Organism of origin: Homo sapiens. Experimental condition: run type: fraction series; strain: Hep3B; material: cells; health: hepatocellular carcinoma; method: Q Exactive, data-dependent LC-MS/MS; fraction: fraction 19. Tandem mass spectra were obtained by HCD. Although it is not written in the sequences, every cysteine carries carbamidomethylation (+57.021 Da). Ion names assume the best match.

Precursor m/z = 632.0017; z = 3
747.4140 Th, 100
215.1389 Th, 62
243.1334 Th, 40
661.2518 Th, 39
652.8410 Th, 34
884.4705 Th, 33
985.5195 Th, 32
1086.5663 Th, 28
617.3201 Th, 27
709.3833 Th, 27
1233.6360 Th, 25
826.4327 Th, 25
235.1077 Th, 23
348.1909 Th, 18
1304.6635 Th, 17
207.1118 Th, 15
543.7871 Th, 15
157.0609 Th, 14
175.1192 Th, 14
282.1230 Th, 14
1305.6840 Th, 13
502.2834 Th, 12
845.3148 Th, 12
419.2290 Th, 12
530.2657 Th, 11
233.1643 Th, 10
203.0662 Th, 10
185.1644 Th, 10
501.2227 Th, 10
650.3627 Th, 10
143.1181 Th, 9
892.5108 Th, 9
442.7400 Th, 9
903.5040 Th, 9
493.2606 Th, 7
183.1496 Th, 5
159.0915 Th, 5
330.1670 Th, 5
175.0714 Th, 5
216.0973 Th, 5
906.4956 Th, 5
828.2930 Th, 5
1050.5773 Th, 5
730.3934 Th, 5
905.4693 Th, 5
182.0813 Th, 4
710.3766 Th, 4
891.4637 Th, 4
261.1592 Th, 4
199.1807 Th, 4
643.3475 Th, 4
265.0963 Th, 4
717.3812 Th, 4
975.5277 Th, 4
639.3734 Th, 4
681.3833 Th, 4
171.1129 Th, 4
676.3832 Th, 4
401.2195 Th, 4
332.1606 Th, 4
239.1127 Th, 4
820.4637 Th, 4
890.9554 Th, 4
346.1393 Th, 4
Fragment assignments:
- 175.1192: y1 +R
- 650.3627: y5
- 747.4140: y6 +P
- 884.4705: y7 +H
- 442.7400: y7²⁺
- 985.5195: y8 +T
- 493.2606: y8²⁺
- 1086.5663: y9 +T
- 543.7871: y9²⁺
- 1233.6360: y10 +F
- 617.3201: y10²⁺
- 1304.6635: y11 +A
- 652.8410: y11²⁺
- 709.3833: y12²⁺ +L
- 826.4327: y14²⁺ +SF
- 890.9554: y15²⁺ +E
- 243.1334: b2 +LE
- 330.1670: b3 +S
- 730.3934: y6-NH3
- 643.3475: b6-H2O
- 891.4637: b8-H2O
- 215.1389: a2
- 207.1118: internal SF-CO
- 216.0973: internal SQ
- 233.1643: internal FL-CO
- 235.1077: internal SF
- 239.1127: internal TH
- 261.1592: internal FL
- 348.1909: internal SFL
- 419.2290: internal SFLA
Call: LESFLAFTTHPSQFLR (0.99)
Modified residues: none
Calculated monoisotopic mass: 1892.9785 Da
Bonds covered: 12 of 15
Source protein: Exportin-5 (XPO5, Q9HAV4)
Taxon: Homo sapiens
Neutral mass: 1892.983 Da